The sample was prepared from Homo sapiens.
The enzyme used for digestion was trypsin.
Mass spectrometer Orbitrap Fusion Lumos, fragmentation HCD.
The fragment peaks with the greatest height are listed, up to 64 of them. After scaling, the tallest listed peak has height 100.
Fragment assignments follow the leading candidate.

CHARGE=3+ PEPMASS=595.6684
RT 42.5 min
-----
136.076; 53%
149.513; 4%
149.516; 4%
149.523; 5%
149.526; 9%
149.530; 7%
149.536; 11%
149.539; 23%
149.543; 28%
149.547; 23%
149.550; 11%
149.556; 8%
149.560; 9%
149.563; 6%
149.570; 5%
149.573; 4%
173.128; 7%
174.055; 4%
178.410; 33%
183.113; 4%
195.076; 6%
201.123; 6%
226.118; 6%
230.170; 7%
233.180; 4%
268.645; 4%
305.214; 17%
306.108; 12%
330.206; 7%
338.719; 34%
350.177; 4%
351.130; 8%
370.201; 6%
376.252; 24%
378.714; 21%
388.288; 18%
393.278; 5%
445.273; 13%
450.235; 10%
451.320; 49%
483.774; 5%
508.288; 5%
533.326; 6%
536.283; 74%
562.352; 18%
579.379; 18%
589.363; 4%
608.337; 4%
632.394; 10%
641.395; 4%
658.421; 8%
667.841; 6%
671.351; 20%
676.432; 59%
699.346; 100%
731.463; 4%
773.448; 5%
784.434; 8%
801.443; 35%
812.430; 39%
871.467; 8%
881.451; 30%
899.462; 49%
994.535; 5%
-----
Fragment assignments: 451.320 (y1), 579.379 (y2), 676.432 (y3), 338.719 (y3^2+), 773.448 (y4), 376.252 (b1), 536.283 (b2), 699.346 (b3), 812.430 (b4), 899.462 (b5), 562.352 (y2-17), 658.421 (y3-18), 330.206 (y3-17^2+), 378.714 (y4-17^2+), 881.451 (b5-18), 994.535 (b6-18), 508.288 (a2), 671.351 (a3), 784.434 (a4), 871.467 (a5), 173.128 (int. LS-28), 183.113 (int. LS-18), 195.076 (int. N[Ammonia-loss]P), 201.123 (int. LS), 226.118 (int. PQ), 136.076 (imm. Y), 305.214 (whole tag)
Peptide call: [TMTpro]-AC[Carbamidomethyl]YLSIN[Ammonia-loss]PQK[TMTpro]
Match confidence: 0.75
Could also be: n/a